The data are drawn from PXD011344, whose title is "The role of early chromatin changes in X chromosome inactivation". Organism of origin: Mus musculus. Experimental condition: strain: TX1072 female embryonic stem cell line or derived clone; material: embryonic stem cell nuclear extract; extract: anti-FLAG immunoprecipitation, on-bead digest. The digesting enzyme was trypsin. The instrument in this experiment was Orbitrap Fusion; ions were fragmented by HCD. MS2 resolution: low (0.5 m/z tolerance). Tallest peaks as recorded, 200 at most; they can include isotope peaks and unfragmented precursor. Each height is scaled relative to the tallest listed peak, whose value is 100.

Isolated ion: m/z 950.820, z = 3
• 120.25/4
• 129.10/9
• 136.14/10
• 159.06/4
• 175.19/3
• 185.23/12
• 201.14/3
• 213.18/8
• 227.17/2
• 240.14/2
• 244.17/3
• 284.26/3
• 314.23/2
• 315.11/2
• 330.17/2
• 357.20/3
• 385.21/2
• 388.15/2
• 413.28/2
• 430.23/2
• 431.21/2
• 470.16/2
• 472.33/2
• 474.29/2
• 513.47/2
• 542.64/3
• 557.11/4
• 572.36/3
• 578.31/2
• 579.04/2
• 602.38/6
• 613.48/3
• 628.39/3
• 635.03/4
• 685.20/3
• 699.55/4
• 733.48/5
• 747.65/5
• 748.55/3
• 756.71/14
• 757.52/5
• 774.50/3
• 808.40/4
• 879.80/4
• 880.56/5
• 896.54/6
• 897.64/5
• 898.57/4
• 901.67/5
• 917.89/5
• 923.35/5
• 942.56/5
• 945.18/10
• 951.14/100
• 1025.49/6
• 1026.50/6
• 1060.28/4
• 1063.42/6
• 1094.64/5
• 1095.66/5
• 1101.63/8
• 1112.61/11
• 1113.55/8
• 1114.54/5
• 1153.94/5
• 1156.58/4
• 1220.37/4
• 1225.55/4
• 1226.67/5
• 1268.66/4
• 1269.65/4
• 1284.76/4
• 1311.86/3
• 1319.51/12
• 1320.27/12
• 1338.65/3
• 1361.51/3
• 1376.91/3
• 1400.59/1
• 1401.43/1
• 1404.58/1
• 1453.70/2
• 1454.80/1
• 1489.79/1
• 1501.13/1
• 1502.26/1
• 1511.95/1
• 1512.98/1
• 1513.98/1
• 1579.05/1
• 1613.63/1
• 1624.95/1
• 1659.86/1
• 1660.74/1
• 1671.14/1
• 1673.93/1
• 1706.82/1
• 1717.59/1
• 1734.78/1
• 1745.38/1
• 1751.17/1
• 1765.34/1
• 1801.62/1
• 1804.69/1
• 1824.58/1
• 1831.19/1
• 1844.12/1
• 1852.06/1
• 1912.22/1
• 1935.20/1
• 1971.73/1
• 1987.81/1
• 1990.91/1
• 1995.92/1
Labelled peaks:
ion	m/z
b14++	756.71
a2	185.23
y23++	1319.51
p-H2O+++	945.18
Y immonium	136.14
y1-H2O	129.10
b2	213.18
y10	1226.67
b12++	635.03
b12	1268.66
b3	284.26
b11++	578.31
b4	413.28
a4	385.21
b15	1624.95
b14	1511.95
Top candidate: IVAECNAVRQALQDLLSEYM(+15.99)NNVLK
Estimated confidence: 0.99
Modifications: oxidation on M20
Calculated monoisotopic mass: 2849.4415 Da
Explained intensity: 21%
Backbone bonds with an ion: 7 of 24
Species: Mus musculus
Measured neutral mass: 2849.438 Da
Residues whose order the peaks leave open: I1-V2, C5-A11, Q13-D14, L16-K25